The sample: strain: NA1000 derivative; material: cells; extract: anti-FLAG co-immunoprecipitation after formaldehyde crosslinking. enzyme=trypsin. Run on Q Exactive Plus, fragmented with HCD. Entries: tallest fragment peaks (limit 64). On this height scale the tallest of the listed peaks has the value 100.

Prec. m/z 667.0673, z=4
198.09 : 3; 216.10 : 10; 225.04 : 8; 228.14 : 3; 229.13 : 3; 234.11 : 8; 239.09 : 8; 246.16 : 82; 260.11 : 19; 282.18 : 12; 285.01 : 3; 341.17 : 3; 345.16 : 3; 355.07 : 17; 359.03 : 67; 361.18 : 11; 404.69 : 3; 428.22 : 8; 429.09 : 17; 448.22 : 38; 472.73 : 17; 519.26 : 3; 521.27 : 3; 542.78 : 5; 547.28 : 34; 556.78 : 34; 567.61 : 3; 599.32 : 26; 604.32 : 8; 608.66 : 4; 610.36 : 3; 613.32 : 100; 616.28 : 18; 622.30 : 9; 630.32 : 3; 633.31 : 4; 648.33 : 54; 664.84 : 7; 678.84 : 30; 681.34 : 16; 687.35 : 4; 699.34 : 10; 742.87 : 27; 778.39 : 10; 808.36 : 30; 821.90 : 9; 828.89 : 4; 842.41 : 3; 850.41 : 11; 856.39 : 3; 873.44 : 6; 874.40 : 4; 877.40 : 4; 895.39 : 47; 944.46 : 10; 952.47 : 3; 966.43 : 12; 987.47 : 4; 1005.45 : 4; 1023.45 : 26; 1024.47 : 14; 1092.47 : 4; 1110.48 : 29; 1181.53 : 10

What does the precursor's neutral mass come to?
Computed: 2664.240 Da. Method: (m/z − 1.00728) × 4.

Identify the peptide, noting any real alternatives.
AREAGMKEAPAIMQASGASC(+57.02)TVSDAR
Est. probability: 99%

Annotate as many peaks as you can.
ion	m/z
y4-NH3^2	216.10
b2	228.14
y2-NH3	229.13
y2	246.16
MQ internal	260.11
PAI internal	282.18
y3	361.18
y7^2	404.69
y4	448.22
b9^2	472.73
b15^3	519.26
y5	547.28
b11^2	556.78
b12-H2O^2	604.32
b12^2	613.32
b6	616.28
y6-H2O	630.32
y6	648.33
b13^2	678.84
b14^2	742.87
b15^2	778.39
y7	808.36
b16^2	821.90
b17^2	850.41
y8	895.39
b9	944.46
y9	966.43
y10-H2O	1005.45
y10	1023.45
y11-H2O	1092.47
y11	1110.48
y12	1181.53

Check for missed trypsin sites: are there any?
The count is 2, after R2 and K7.

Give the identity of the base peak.
The annotation at m/z 613.32 is b12^2, which stands for the first 12 residues (AREAGMKEAPAI), charge 2+.